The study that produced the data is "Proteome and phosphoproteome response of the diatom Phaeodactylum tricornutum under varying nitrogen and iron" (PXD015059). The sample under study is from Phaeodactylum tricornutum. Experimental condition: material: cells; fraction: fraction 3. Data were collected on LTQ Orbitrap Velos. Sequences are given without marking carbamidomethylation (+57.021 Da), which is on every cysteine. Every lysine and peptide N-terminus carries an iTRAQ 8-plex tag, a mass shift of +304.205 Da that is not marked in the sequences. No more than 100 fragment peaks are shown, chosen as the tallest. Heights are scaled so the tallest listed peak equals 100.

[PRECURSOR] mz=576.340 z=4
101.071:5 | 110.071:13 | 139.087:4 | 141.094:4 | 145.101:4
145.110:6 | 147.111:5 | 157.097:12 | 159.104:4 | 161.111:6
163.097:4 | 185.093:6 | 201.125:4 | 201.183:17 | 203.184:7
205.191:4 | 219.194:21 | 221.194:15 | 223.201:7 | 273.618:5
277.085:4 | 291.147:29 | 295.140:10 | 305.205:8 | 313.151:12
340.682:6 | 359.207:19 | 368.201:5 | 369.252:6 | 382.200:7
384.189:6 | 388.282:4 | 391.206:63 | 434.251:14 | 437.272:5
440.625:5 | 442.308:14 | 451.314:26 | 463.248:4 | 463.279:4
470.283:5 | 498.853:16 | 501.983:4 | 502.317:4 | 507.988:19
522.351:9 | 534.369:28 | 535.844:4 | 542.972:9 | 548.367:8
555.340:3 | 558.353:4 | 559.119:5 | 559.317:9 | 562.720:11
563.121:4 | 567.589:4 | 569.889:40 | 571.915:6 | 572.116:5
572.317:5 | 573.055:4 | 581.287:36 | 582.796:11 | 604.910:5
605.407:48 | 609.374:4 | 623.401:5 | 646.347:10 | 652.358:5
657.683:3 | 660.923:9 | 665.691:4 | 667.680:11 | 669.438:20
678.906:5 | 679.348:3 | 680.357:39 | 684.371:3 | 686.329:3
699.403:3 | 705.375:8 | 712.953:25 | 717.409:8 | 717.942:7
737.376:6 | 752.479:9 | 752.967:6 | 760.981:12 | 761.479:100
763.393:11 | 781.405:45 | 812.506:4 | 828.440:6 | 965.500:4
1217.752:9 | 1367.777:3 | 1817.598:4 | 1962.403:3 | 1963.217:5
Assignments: {"451.314": "y1 +K", "442.308": "y2++ +K", "498.853": "y3++ +L", "534.369": "y4++ +A", "569.889": "y5++ +A", "605.407": "y6++ +A", "669.438": "y7++ +Q", "712.953": "y8++ +S", "761.479": "y9++ +P", "507.988": "y9+++", "434.251": "b1 +E", "581.287": "b2 +M[Oxidation]", "680.357": "b3 +V", "781.405": "b4 +T", "660.923": "y7-NH3++", "752.479": "y9-H2O++", "752.967": "y9-NH3++", "717.409": "b4-CH4SO", "763.393": "b4-H2O", "652.358": "a3", "157.097": "int(PS-CO)", "185.093": "int(PS)", "201.125": "int(VT)", "295.140": "int(PSQ-H2O)", "313.151": "int(PSQ)", "384.189": "int(PSQA)", "101.071": "Imm-Q"}
Putative peptide: EM[Oxidation]VTPSQAAALKK (confident, 99%)
Modifications: oxidation on M2 | Formula: C80[13C]21H176N25[15N]3O29S | Observed mass: 2301.331 Da | Order taken from the database: none